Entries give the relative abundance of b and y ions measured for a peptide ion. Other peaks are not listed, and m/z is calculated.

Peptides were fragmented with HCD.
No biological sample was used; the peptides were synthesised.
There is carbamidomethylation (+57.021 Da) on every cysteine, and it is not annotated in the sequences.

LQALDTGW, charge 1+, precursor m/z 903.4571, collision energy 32
205.097	15	y(1)
242.150	80	b(2)
262.119	14	y(2)
313.187	100	b(3)
363.166	12	y(3)
426.271	6	b(4)
478.193	4	y(4)
541.298	7	b(5)
591.277	5	y(5)
642.346	4	b(6)
699.367	3	b(7)

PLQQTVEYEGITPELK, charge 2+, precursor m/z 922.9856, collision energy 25
147.113	7	y(1)
211.144	16	b(2)
260.197	16	y(2)
339.203	61	b(3)
467.261	38	b(4)
486.292	100	y(4)
568.309	27	b(5)
587.340	61	y(5)
667.377	25	b(6)
700.424	5	y(6)
757.445	39	y(7)
796.420	23	b(7)
817.917	32	y(14)++
874.459	7	y(15)++
886.488	28	y(8)
959.483	15	b(8)
1049.551	50	y(9)
1088.526	19	b(9)
1145.547	10	b(10)
1178.594	87	y(10)
1258.631	26	b(11)
1277.662	54	y(11)
1359.679	32	b(12)
1378.710	58	y(12)
1506.769	42	y(13)
1585.774	5	b(14)
1634.827	12	y(14)
1698.859	4	b(15)
1747.911	1	y(15)

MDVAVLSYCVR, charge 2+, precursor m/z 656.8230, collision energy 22
175.119	5	y(1)
247.075	24	b(2)
274.187	3	y(2)
346.143	32	b(3)
417.180	41	b(4)
434.218	10	y(3)
448.737	2	y(7)++
516.249	41	b(5)
533.789	5	y(9)++
597.281	23	y(4)
629.333	19	b(6)
684.313	72	y(5)
716.365	5	b(7)
797.397	100	y(6)
896.466	44	y(7)
967.503	35	y(8)
1066.571	7	y(9)
1138.527	1	b(10)
1181.598	4	y(10)